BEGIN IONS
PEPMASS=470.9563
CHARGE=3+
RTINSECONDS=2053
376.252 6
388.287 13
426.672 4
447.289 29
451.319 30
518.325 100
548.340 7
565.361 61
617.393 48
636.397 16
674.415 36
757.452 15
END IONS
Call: (tmtpro)-AAAVGTANK(tmtpro), very strong
PTMs: a TMTpro tag on the N-terminus and a TMTpro tag on K9 | Chemical formula: C49[13C]14H109N13[15N]4O18 | Calculated mass: 1409.8488 Da | Precursor mass error: -1.2 ppm | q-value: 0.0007 | Order not fixed by the main ion series: none
Fragment assignments: y1 at 451.32, y2 at 565.36, y3 at 636.40, b1 at 376.25, b2 at 447.29, b3 at 518.33, b4 at 617.39, b5 at 674.42, y2-NH3 at 548.34, b6-H2O at 757.45

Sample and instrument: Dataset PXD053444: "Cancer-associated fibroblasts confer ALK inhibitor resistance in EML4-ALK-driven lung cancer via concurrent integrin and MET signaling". Origin (species): Homo sapiens. The study asks how cancer-associated fibroblasts make EML4-ALK-driven non-small cell lung cancer cells resistant to ALK kinase inhibitors. Cell-type-specific labelling with amino acid precursors (CTAP) was combined with TMTpro 16-plex expression proteomics to compare cancer cells in monoculture and in coculture with fibroblasts, treated with vehicle (DMSO) or an ALK inhibitor, with 4 replicates each. All runs here are high-pH fractions of one multiplexed pool. Recorded for this sample: run type: fraction series; extract: whole proteome (no phospho-enrichment); tmt channels: vehicle (DMSO) or ALK inhibitor (AL1), monoculture or coculture with fibroblasts, 4 replicates each; fraction: 17. The enzyme used for digestion was trypsin. Run on Q Exactive.